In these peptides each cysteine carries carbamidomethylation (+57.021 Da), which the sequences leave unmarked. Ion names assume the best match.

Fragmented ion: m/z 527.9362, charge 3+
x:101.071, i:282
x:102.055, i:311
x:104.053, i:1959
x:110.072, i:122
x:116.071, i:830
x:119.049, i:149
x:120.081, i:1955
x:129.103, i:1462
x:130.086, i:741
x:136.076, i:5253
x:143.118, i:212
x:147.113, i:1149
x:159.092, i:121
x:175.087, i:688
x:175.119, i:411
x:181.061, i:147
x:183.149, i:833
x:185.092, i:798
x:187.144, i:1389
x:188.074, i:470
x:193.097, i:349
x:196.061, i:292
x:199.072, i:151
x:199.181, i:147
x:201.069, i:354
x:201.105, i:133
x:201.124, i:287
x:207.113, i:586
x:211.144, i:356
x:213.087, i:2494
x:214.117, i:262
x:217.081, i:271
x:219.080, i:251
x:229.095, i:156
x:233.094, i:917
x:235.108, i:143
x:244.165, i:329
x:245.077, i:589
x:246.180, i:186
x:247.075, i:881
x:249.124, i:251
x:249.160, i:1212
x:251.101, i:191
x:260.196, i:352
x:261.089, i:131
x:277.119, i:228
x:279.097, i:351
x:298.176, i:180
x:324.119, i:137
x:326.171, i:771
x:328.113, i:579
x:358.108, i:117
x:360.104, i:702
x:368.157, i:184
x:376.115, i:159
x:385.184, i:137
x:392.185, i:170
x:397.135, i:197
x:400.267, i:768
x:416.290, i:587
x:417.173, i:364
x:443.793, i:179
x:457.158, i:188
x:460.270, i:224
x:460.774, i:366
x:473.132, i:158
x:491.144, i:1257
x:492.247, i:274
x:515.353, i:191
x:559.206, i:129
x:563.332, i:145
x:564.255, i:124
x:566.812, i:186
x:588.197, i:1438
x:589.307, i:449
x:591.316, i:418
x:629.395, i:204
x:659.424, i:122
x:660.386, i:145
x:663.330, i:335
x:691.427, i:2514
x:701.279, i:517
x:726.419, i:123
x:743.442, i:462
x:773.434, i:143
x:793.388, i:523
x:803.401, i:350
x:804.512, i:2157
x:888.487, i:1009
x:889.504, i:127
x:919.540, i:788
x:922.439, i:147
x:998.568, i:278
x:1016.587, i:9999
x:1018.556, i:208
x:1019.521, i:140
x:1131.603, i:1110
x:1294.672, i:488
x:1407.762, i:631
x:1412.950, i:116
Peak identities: 147.11 is y1, 260.20 is y2, 416.29 is y4, 515.35 is y5, 629.40 is y6, 743.44 is y7, 277.12 is b2, 129.10 is y1-H2O, 130.09 is y1-NH3, 726.42 is y7-NH3, 249.12 is a2, 102.06 is Imm-E, 120.08 is Imm-F, 136.08 is Imm-Y
Candidate sequences: {"FEDGYGAVNNVGVIK": 0.99}
Modified residues: none
Monoisotopic mass: 1580.7835 Da
Precursor error: +2.1 ppm
Explained intensity: 21%
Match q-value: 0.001
Protein: Flagellar filament outer layer protein (flaA, A0A0B7GZY3)
Residues: 169-183
Probably co-isolated: MDEDPILYDPDIYKRPK/4 at m/z 527.77, with 244.17 is y2, 247.08 is b2, 376.12 is b3, 400.27 is y3, 491.14 is b4, 588.20 is b5, 691.43 is y5, 701.28 is b6, 804.51 is y6, 919.54 is y7, 1016.59 is y8, 1294.67 is y10, 1407.76 is y11

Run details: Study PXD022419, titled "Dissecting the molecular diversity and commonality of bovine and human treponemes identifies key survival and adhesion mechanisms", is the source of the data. Sample details: material: cell pellet. Peptides were generated by digestion with trypsin. Tandem mass spectra were obtained on Q Exactive.